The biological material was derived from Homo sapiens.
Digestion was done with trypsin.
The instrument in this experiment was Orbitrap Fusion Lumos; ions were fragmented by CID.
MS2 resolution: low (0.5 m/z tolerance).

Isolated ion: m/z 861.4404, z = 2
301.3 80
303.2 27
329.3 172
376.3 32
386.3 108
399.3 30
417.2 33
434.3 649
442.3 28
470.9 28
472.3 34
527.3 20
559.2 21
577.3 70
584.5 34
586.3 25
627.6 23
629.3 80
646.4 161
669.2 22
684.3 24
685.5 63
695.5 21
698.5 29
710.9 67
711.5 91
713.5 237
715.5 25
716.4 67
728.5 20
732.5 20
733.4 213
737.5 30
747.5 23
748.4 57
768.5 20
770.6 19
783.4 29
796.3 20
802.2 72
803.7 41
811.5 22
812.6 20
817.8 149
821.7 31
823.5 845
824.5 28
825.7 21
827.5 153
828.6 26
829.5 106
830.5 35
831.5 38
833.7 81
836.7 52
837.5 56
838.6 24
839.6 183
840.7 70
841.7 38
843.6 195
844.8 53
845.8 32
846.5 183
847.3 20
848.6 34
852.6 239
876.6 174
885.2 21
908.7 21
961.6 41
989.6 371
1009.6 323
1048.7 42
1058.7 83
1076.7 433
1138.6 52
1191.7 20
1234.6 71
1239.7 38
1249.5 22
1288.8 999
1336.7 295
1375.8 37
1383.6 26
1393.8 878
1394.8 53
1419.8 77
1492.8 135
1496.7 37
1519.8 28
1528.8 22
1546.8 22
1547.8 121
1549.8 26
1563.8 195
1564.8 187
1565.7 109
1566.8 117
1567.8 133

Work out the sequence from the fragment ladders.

Charge 2+ and m/z 861.4404 put the neutral mass of the precursor at 1720.866 Da.

Reading from the C-terminal end, the y series starts at water plus a proton (19.018):
y2 303.2: +284.2 = possibly F + H, or H + M(+15.99), or Q + R
y3 434.3: +131.1 = M
y5 646.4: +212.1 = possibly D + P, or L/I + V
y6 733.4: +87.0 = S
y7 846.5: +113.1 = L/I
y8 1009.6: +163.1 = Y
y9 1138.6: +129.0 = E
y10 1239.7: +101.1 = T
y11 1336.7: +97.0 = P
y12 1393.8: +57.1 = G
Whole peptide (MH+) minus the last y ion: 328.1 = V with the terminal +229.16

The b ladder begins at 1.007 (a proton) and is read from the N-terminus:
b1 329.3: +328.3 = V with the terminal +229.16
b2 386.3: +57.0 = G
b4 584.5: +198.2 = possibly P + T, or V + V
b5 713.5: +129.0 = E
b6 876.6: +163.1 = Y
b7 989.6: +113.0 = L/I
b8 1076.7: +87.1 = S
b10 1288.8: +212.1 = possibly D + P, or L/I + V
b11 1419.8: +131.0 = M
b12 1547.8: +128.0 = Q
Delta mass, final b ion to full peptide (MH+ minus water): 156.1 = R

The steps fix (+229.16)-VGPTEYLS<212.1>MQR, where a mass stands for residues that they leave open. L stands for leucine or isoleucine, which have the same mass.

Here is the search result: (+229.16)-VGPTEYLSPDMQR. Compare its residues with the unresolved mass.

- PD: calculated 212.080, observed 212.1
The peptide's calculated mass is 1720.866 Da.

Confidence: confident, 99%
Fragment assignments:
a1 301.3
y2 303.2
b1 329.3
b2 386.3
y3 434.3
b4 584.5
y5-17 629.3
y5 646.4
a5 685.5
b5-18 695.5
b5 713.5
y6-17 716.4
y6 733.4
y7-17 829.5
y7-17 M+1 830.5
y7 846.5
y7 M+1 847.3
a6 848.6
p-18^2 852.6
b6 876.6
a7 961.6
b7 989.6
y8 1009.6
a8 1048.7
b8-18 1058.7
b8 1076.7
y9 1138.6
y10 1239.7
b10 1288.8
y11 1336.7
y12-18 1375.8
y12 1393.8
y12 M+1 1394.8
b11 1419.8
b12 1547.8